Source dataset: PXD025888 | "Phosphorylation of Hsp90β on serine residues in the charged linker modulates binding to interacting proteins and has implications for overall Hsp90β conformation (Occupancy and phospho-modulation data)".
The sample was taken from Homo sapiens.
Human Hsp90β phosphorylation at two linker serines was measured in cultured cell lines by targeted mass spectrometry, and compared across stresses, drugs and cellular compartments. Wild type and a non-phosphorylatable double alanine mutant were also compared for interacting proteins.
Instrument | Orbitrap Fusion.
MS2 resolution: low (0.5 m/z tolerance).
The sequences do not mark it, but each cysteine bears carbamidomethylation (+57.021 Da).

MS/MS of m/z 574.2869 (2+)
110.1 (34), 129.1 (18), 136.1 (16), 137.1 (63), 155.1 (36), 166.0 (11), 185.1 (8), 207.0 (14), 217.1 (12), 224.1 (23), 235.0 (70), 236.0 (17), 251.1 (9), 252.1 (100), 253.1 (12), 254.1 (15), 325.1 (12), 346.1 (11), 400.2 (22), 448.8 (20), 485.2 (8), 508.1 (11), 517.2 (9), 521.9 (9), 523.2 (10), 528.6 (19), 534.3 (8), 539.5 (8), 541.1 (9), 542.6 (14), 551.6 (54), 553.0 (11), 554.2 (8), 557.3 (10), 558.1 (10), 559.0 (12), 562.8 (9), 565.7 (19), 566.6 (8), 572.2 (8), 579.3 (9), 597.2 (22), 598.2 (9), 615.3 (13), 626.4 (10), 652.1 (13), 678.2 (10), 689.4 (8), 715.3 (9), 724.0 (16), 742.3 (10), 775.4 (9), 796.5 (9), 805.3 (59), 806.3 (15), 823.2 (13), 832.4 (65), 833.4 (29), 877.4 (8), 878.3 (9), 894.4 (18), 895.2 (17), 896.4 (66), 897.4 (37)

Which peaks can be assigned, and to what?
m/z 155.1: y1 +K[Label:13C(6)15N(2)]
m/z 254.1: y2 +V
m/z 325.1: y3 +A
m/z 400.2: y7++
m/z 896.4: y8 +P
m/z 448.8: y8++
m/z 252.1: b2 +NH
m/z 597.2: b5 +PM[Oxidation]T
m/z 823.2: b7 +PE
m/z 894.4: b8 +A
m/z 137.1: y1-H2O
m/z 534.3: y5-NH3
m/z 235.0: b2-NH3
m/z 805.3: b7-H2O
m/z 224.1: a2
m/z 110.1: imm H
m/z 598.2: b5 isotope
m/z 806.3: b7-H2O isotope
m/z 897.4: y8 isotope

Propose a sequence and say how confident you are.
- NHPM[Oxidation]TPEAVK[Label:13C(6)15N(2)] (very strong, 99%)

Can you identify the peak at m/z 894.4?
That peak, m/z 894.4, is b8: the first 8 residues (NHPMTPEA), charge 1+.

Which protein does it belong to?
Peroxisomal multifunctional enzyme type 2 (HSD17B4, P51659), residues 261 to 270.

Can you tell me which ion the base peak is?
Peak at m/z 252.1, assigned b2: the first 2 residues (NH), charge 1+.

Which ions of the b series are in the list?
b2, b5, b7 and b8.